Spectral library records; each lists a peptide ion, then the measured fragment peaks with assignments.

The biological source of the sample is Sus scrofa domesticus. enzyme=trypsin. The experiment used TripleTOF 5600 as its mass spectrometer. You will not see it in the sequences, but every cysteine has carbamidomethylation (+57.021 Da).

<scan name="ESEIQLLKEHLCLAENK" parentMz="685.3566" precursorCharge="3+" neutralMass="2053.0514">
<mz_array>129.102 226.120 246.129 261.150 295.138 328.115 341.015 346.118 355.070 356.065 371.106 395.180 429.089 441.199 585.318 621.304 651.338 664.331 667.353 677.856 679.271 679.353 734.349 734.414 739.410 798.436 818.449 847.428 854.991 874.470 918.018 919.489 981.497 984.498 1005.516 1006.536 1065.631 1072.585 1094.531 1169.607</mz_array>
<intensity_array>20 32 27 21 16 27 59 21 27 16 16 16 100 21 21 21 21 16 16 31 16 32 21 21 32 31 21 16 21 21 16 21 16 16 16 21 27 21 21 32</intensity_array>
<ann>"y(1)-H2O" "" "" "" "" "b(3)-H2O" "" "b(3)" "" "" "" "" "" "b(4)-H2O" "" "" "" "" "" "y(11)++" "" "prec-H2O+++" "y(6)" "y(12)++" "" "y(13)++" "" "y(7)" "y(14)++" "" "" "y(15)++" "" "y(8)" "" "" "" "" "" ""</ann>
</scan>
Conf.: very high

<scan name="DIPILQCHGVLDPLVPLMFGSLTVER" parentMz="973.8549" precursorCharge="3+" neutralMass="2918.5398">
<mz_array>183.148 201.123 211.144 213.086 304.158 326.172 342.181 439.251 454.195 522.264 567.299 617.356 658.371 672.355 681.349 682.294 704.412 729.875 749.380 761.417 808.420 810.358 905.449 908.484 923.427 1018.556 1034.527 1039.521 1105.581 1133.581 1152.630 1197.697 1231.642 1246.664 1249.666 1343.712 1348.729 1361.680 1425.775 1442.786</mz_array>
<intensity_array>9 8 17 3 3 7 6 3 3 3 9 4 4 6 3 4 6 3 5 15 3 3 3 25 7 6 5 32 3 28 7 6 4 6 100 4 4 19 3 4</intensity_array>
<ann>"internal-IP-CO" "a(2)" "internal-IP" "internal-DP" "y(2)" "b(3)" "" "b(4)" "" "" "b(10)++" "y(5)" "" "b(12)-H2O++" "b(12)++" "" "" "b(13)++" "internal-PILQCH" "y(7)" "" "" "" "y(8)" "" "" "b(9)" "y(9)" "a(10)" "b(10)" "y(10)" "" "y(11)-H2O" "b(11)" "y(11)" "" "y(12)" "b(12)" "" ""</ann>
</scan>
Conf.: very high

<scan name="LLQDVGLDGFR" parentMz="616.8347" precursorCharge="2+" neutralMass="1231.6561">
<mz_array>120.081 136.076 199.070 199.181 227.178 244.097 272.120 294.139 308.131 326.140 343.160 357.172 359.156 379.209 417.241 452.257 469.231 470.265 494.235 494.751 503.751 569.331 607.321 664.342 704.368 713.318 763.414 803.458 813.382 874.504 878.435 880.425 883.423 960.463 961.453 988.496 989.469 993.506 995.523 1006.499</mz_array>
<intensity_array>13 12 7 26 14 9 7 7 10 9 9 9 9 44 9 7 7 15 43 22 12 14 20 100 25 9 59 21 33 26 71 7 10 9 42 9 15 5 12 70</intensity_array>
<ann>"Imm-F" "" "" "a(2)" "b(2)" "" "" "" "" "" "internal-QDV" "" "" "y(3)" "" "b(4)-H2O" "" "b(4)" "y(4)" "y(9)-H2O++" "y(9)++" "b(5)" "y(5)" "y(6)" "" "" "y(7)" "" "" "" "y(8)" "" "" "" "" "y(9)-H2O" "y(9)-NH3" "" "" "y(9)"</ann>
</scan>
Conf.: very high

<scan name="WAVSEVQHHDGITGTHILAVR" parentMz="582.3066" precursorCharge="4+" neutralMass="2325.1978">
<mz_array>110.071 130.064 136.077 158.100 159.090 170.060 175.117 230.132 231.097 242.148 249.156 258.122 345.220 378.160 446.242 458.312 550.280 571.393 573.326 660.340 695.385 703.422 708.451 720.379 734.364 737.348 738.357 846.398 850.434 866.523 911.434 921.477 922.467 967.567 1252.705 1970.009 1970.026 2069.110 2140.139 2309.196</mz_array>
<intensity_array>46 32 32 22 39 33 28 63 33 50 29 63 25 22 27 78 22 100 25 22 25 40 38 77 29 33 36 29 52 36 31 60 23 37 37 36 73 86 40 47</intensity_array>
<ann>"Imm-H" "" "" "" "Imm-W" "" "y(1)" "a(2)" "" "" "" "b(2)" "y(3)" "" "" "y(4)" "" "y(5)" "" "" "y(13)++" "" "y(6)" "" "" "" "" "" "" "y(8)" "" "" "" "y(9)" "y(12)" "" "y(18)" "y(19)" "y(20)" ""</ann>
</scan>
Conf.: very high